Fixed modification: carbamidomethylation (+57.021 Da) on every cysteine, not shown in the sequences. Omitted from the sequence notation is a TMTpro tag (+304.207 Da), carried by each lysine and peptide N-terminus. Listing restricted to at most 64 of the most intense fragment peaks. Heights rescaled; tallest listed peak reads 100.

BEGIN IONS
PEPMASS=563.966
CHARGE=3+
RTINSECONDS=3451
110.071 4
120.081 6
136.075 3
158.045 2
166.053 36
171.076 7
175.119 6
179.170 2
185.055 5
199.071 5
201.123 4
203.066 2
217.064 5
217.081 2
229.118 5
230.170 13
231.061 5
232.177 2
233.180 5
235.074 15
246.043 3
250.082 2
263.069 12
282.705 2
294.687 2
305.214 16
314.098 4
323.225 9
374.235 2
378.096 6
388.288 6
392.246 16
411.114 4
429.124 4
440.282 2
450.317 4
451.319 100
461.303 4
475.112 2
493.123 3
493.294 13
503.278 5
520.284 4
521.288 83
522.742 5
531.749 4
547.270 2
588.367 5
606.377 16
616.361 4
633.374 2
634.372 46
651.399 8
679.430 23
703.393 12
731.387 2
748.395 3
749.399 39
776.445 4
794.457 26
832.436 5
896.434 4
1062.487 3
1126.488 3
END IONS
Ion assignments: 451.319 [y(1)], 282.705 [y(2)++], 679.430 [y(3)], 794.457 [y(4)], 392.246 [b(1)], 521.288 [b(2)], 634.372 [b(3)], 749.399 [b(4)], 896.434 [b(5)], 1126.488 [b(7)], 776.445 [y(4)-H2O], 503.278 [b(2)-H2O], 616.361 [b(3)-H2O], 731.387 [b(4)-H2O], 832.436 [b(5)-CH4SO], 1062.487 [b(7)-CH4SO], 493.294 [a(2)], 606.377 [a(3)], 201.123 [int(ID-CO)], 203.066 [int(N(+0.98)D-CO)], 229.118 [int(ID)], 231.061 [int(N(+0.98)D)], 235.074 [int(DM(+15.99)-CO)], 263.069 [int(DM(+15.99))], 378.096 [int(DM(+15.99)N(+0.98))], 493.123 [int(DM(+15.99)N(+0.98)D)], 305.214 [tag ion]
Ranking:
1. SEIDM(+15.99)N(+0.98)DIK	0.99
Modifications: oxidation on M5 and deamidation on N6; Monoisotopic mass: 1688.8788 Da; Bonds covered: 8 of 8; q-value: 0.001; Taxon: Homo sapiens; Stretches of unproven order: none

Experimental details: Sample: Homo sapiens. Digestion: trypsin. Fragment spectra were generated by HCD and measured on Orbitrap Exploris 480.